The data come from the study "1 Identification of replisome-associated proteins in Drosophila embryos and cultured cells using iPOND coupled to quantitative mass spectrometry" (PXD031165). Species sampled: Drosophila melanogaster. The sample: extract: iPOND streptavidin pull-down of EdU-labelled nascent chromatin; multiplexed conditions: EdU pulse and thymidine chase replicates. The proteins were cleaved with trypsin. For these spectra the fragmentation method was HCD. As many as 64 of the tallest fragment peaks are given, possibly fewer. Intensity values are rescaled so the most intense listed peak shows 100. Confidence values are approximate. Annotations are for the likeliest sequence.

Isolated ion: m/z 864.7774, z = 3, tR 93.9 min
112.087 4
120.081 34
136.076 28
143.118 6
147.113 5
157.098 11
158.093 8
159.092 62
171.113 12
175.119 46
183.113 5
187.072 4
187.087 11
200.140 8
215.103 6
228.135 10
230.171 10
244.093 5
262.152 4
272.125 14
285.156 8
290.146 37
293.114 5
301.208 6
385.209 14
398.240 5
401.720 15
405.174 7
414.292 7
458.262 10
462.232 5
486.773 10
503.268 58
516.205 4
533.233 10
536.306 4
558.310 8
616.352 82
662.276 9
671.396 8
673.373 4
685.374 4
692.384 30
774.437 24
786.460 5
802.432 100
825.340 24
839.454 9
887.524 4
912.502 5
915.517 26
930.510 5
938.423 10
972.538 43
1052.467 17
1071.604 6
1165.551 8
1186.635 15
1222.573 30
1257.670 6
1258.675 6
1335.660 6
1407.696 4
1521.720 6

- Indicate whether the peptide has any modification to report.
  Yes, the peptide bears a TMT 6/10/11-plex tag on the N-terminus.

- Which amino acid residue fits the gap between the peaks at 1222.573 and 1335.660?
  The observed gap, 113.087, agrees with the residue mass of leucine or isoleucine (L/I), 113.084.

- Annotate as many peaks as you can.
  112.087 is immonium R-NH3, 136.076 is immonium Y, 143.118 is int. LG-CO, 157.098 is int. GV, 158.093 is y1-NH3, 159.092 is immonium W, 171.113 is int. LG, 175.119 is y1, 187.072 is int. DA, 200.140 is int. LN-CO, 215.103 is int. VD, 228.135 is int. LN, 230.171 is cleaved tag, 244.093 is int. QD, 272.125 is int. GVD, 285.156 is int. GLN, 290.146 is y2, 293.114 is int. YE, 385.209 is int. LGVD, 398.240 is int. LGLN, 405.174 is y3, 503.268 is b3, 516.205 is y4-NH3, 533.233 is y4, 616.352 is b4, 662.276 is y5, 774.437 is a5, 802.432 is b5, 825.340 is y6, 887.524 is a6, 915.517 is b6, 938.423 is y7, 972.538 is b7, 1052.467 is y8, 1071.604 is b8, 1165.551 is y9, 1186.635 is b9, 1222.573 is y10, 1257.670 is b10, 1258.675 is b10 M+1, 1335.660 is y11, 1521.720 is y13

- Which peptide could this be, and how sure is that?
  [TMT6plex]-GTDLWLGVDALGLNIYEQDDR
Posterior probability: 0.99

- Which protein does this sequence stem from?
  Moesin/ezrin/radixin homolog 1 (Moe, P46150), residues 214 to 234 (shared; other genes: 1).

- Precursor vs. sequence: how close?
  With a calculated m/z of 864.7763, the error comes to +1.3 ppm.

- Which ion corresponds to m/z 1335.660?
  m/z 1335.660 = y11; the last 11 residues (LGLNIYEQDDR), charge 1+.

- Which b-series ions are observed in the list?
  b3, b4, b5, b6, b7, b8, b9 and b10.